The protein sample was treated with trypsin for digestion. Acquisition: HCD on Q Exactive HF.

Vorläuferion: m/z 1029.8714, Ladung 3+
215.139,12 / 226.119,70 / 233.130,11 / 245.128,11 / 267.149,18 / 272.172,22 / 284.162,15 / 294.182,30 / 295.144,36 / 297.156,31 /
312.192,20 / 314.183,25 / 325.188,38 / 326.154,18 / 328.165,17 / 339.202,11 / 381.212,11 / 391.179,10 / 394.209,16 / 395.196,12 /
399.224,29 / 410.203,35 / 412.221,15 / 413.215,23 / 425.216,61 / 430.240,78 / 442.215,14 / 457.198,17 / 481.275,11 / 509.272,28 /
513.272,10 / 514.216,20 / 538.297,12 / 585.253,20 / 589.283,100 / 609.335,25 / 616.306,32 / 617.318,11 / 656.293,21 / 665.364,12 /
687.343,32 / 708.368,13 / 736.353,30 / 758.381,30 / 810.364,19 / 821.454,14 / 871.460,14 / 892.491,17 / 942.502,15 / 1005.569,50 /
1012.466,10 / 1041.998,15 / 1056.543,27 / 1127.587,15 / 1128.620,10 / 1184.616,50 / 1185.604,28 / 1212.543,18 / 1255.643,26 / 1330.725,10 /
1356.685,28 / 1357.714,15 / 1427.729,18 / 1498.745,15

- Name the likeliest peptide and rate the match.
  LAPAGAQPSVLPPMMGAAATAGANALAAGEPSAR (0.99)

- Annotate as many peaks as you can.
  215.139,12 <?> / 226.119,70 <internal PAG> / 233.130,11 <?> / 245.128,11 <?> / 267.149,18 <?> / 272.172,22 <?> / 284.162,15 <internal PSV> / 294.182,30 <?> / 295.144,36 <?> / 297.156,31 <internal AQP> /
312.192,20 <?> / 314.183,25 <?> / 325.188,38 <?> / 326.154,18 <internal PPM> / 328.165,17 <internal AGAQ> / 339.202,11 <?> / 381.212,11 <?> / 391.179,10 <?> / 394.209,16 <?> / 395.196,12 <?> /
399.224,29 <?> / 410.203,35 <?> / 412.221,15 <internal QPSV> / 413.215,23 <y4-NH3> / 425.216,61 <internal PAGAQ> / 430.240,78 <y4> / 442.215,14 <?> / 457.198,17 <?> / 481.275,11 <b6> / 509.272,28 <?> /
513.272,10 <?> / 514.216,20 <internal PPMMG> / 538.297,12 <?> / 585.253,20 <internal PPMMGA> / 589.283,100 <?> / 609.335,25 <b7> / 616.306,32 <y6> / 617.318,11 <?> / 656.293,21 <?> / 665.364,12 <?> /
687.343,32 <y7> / 708.368,13 <?> / 736.353,30 <?> / 758.381,30 <y8> / 810.364,19 <?> / 821.454,14 <?> / 871.460,14 <y9> / 892.491,17 <b10> / 942.502,15 <y10> / 1005.569,50 <b11> /
1012.466,10 <?> / 1041.998,15 <y23++> / 1056.543,27 <y11> / 1127.587,15 <y12> / 1128.620,10 <?> / 1184.616,50 <y13> / 1185.604,28 <?> / 1212.543,18 <?> / 1255.643,26 <y14> / 1330.725,10 <b14> /
1356.685,28 <y15> / 1357.714,15 <?> / 1427.729,18 <y16> / 1498.745,15 <y17>

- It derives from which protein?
  PAS domain-containing protein (CHLRE_08g362100v5, A0A2K3DGM5), residues 1553 to 1586.